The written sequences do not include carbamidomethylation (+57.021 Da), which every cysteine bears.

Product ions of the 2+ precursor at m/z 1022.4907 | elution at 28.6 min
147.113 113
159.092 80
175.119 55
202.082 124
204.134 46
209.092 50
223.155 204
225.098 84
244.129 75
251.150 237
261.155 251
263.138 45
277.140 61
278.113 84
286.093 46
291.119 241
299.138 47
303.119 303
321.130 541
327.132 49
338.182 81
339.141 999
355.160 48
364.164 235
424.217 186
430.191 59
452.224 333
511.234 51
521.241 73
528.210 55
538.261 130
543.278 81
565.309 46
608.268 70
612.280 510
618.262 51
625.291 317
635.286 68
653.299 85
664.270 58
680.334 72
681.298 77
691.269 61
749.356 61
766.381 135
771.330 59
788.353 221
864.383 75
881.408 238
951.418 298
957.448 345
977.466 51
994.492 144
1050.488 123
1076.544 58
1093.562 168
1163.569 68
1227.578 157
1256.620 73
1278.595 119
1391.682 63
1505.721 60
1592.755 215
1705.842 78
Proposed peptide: NSHISNIDIVYYSNYNK
P(correct): 0.99
Alternatives: none
PTMs: none
Molecular formula: C91H134N24O30
Theoretical neutral mass: 2042.9698 Da
Error: -1.4 ppm
Share of listed intensity explained: 71%
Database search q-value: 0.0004
Taxon: Plasmodium falciparum
Observed mass: 2042.967 Da
Stretches of unproven order: N1-S2
Peaks accounted for: 147.113: y1, 261.155: y2, 424.217: y3, 538.261: y4, 625.291: y5, 788.353: y6, 951.418: y7, 1050.488: y8, 1163.569: y9, 1278.595: y10, 1391.682: y11, 1505.721: y12, 1592.755: y13, 1705.842: y14, 202.082: b2, 339.141: b3, 452.224: b4, 653.299: b6, 766.381: b7, 881.408: b8, 994.492: b9, 1093.562: b10, 1256.620: b11, 244.129: y2-NH3, 608.268: y5-NH3, 771.330: y6-NH3, 321.130: b3-H2O, 521.241: b5-H2O, 635.286: b6-H2O, 749.356: b7-NH3, 864.383: b8-NH3, 977.466: b9-NH3, 1076.544: b10-NH3, 223.155: int(HI-CO), 225.098: int(SH), 251.150: int(HI), 263.138: int(VY), 278.113: int(NY), 299.138: int(YY-CO), 327.132: int(YY), 338.182: int(SHI), 430.191: int(SNID), 528.210: int(YYSN)

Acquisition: The sample derives from Plasmodium falciparum 3D7. Recorded for this sample: strain: 3D7; genotype: PfMed31 HA-tagged; treatment: bait: PfMed31-HA. Digestion enzyme: trypsin. Mass spectrometer: Q Exactive.